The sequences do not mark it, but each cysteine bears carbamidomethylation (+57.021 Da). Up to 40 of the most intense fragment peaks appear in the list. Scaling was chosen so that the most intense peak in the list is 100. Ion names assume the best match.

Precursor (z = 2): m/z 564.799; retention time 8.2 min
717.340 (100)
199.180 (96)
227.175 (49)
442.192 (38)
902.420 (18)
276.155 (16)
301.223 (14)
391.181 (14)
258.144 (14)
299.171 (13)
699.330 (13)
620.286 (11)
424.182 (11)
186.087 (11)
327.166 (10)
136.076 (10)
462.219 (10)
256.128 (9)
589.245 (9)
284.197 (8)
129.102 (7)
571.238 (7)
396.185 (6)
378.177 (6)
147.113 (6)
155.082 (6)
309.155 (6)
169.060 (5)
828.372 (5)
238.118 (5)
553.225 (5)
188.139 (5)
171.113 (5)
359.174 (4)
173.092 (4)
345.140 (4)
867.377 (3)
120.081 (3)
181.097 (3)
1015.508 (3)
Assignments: [(147.113, "y1 +K"), (276.155, "y2 +E"), (391.181, "y3 +D"), (462.219, "y4 +A"), (620.286, "y6 +GT"), (717.340, "y7 +P"), (359.174, "y7²⁺"), (902.420, "y9 +GQ"), (1015.508, "y10 +L"), (227.175, "b2 +LL"), (284.197, "b3 +G"), (129.102, "y1-H2O"), (258.144, "y2-H2O"), (699.330, "y7-H2O"), (828.372, "y8-NH3"), (199.180, "a2"), (155.082, "int. PG"), (171.113, "int. LG"), (173.092, "int. TA"), (186.087, "int. GQ"), (238.118, "int. PGT-H2O"), (256.128, "int. PGT"), (299.171, "int. LGQ"), (327.166, "int. PGTA"), (345.140, "int. GTAD"), (442.192, "int. PGTAD"), (571.238, "int. PGTADE")]
First choice: LLGQPGTADEK [very high, 99%]
Mods: none | Chemical formula: C48H81N13O18 | Matched intensity: 85% | Backbone bonds with an ion: 9 of 10 | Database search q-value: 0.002 | Observed mass: 1127.583 Da | Order not fixed by the main ion series: G6-T7

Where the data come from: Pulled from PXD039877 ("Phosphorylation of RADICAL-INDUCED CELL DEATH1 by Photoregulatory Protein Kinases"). organism=Arabidopsis thaliana. Conditions of this sample: material: recombinant GST-RCD1 protein; treatment: in vitro kinase assay with GST-PPK3; extract: TiO2 phosphopeptide enrichment. Digestion enzyme: trypsin. The measurements used Q Exactive HF as the mass spectrometer and HCD for fragmentation.